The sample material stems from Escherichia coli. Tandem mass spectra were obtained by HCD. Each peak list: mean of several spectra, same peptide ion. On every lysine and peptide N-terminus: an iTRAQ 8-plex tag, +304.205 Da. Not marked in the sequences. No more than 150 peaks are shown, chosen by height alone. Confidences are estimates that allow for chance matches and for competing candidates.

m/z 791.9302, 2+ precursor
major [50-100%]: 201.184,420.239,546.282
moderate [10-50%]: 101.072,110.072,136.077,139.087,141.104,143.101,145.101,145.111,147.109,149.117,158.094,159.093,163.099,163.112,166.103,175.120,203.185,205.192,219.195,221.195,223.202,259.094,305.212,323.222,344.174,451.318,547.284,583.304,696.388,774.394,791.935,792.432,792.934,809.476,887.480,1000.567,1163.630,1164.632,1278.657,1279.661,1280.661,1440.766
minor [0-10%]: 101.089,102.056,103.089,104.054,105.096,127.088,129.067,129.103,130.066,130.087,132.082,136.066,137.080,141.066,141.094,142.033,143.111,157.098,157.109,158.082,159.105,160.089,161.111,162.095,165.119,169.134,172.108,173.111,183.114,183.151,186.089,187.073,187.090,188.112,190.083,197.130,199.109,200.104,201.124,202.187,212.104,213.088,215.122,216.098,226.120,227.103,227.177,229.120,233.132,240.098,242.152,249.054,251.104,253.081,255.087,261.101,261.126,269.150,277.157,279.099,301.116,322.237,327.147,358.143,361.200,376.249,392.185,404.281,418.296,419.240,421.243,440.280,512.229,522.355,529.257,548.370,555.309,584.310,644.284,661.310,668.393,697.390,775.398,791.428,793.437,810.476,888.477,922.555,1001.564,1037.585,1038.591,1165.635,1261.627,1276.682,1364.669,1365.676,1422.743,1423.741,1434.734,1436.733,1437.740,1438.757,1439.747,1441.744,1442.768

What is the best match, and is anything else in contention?
DYLLIDGQWR
Probability correct: 99%

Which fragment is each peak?
175.12 y1, 361.20 y2, 546.28 y4, 661.31 y5, 774.39 y6, 887.48 y7, 1000.57 y8, 1163.63 y9, 420.24 b1, 583.30 b2, 696.39 b3, 809.48 b4, 922.56 b5, 1037.59 b6, 157.11 y1-H2O, 158.09 y1-NH3, 344.17 y2-NH3, 529.26 y4-NH3, 644.28 y5-NH3, 555.31 a2, 668.39 a3, 791.94 p^2, 186.09 internal GQ, 201.12 internal ID-CO, 227.18 internal LL, 229.12 internal ID, 277.16 internal YL, 301.12 internal DGQ, 101.07 immonium Q, 136.08 immonium Y, 159.09 immonium W, 305.21 tag ion, 137.08 immonium Y 13C, 421.24 b1 13C, 547.28 y4 13C, 584.31 b2 13C, 697.39 b3 13C, 775.40 y6 13C, 792.43 p^2 13C, 792.93 p^2 13C2, 793.44 p^2 13C3, 810.48 b4 13C, 888.48 y7 13C, 1001.56 y8 13C, 1038.59 b6 13C, 1164.63 y9 13C, 1165.64 y9 13C2